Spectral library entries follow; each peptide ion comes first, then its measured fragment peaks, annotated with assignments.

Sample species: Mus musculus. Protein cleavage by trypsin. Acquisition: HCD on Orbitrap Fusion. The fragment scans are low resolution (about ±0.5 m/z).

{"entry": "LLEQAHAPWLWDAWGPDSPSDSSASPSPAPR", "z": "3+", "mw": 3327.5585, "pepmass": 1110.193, "x": [129.07, 130.02, 136.06, 159.06, 183.11, 211.11, 272.18, 300.14, 440.21, 624.27, 628.48, 671.91, 711.35, 731.45, 763.38, 777.72, 778.33, 797.42, 806.49, 869.41, 899.51, 956.38, 1046.50, 1071.52, 1158.70, 1159.50, 1160.46, 1255.52, 1256.53, 1331.69, 1342.61, 1345.53, 1460.65, 1461.53, 1531.69, 1532.65, 1554.60, 1555.66, 1611.68, 1612.72], "I": [19, 24, 16, 69, 18, 24, 25, 24, 28, 51, 34, 21, 28, 22, 52, 31, 28, 19, 76, 17, 24, 36, 21, 23, 20, 51, 23, 100, 50, 16, 20, 19, 27, 27, 33, 21, 28, 17, 33, 25], "ion": ["", "", "", "immonium W", "", "", "y2", "", "y4", "y6", "y13 2+", "y14 2+", "y7", "", "b7", "y16 2+", "", "y17-H2O 2+", "y17 2+", "y9", "y18 2+", "y10", "b9", "y11", "", "b10", "b10 isotope", "y13", "y13 isotope", "", "y14", "b11", "b12", "b12 isotope", "b13", "b13 isotope", "y16", "y16 isotope", "y17", "y17 isotope"]}
Estimated probability: 99%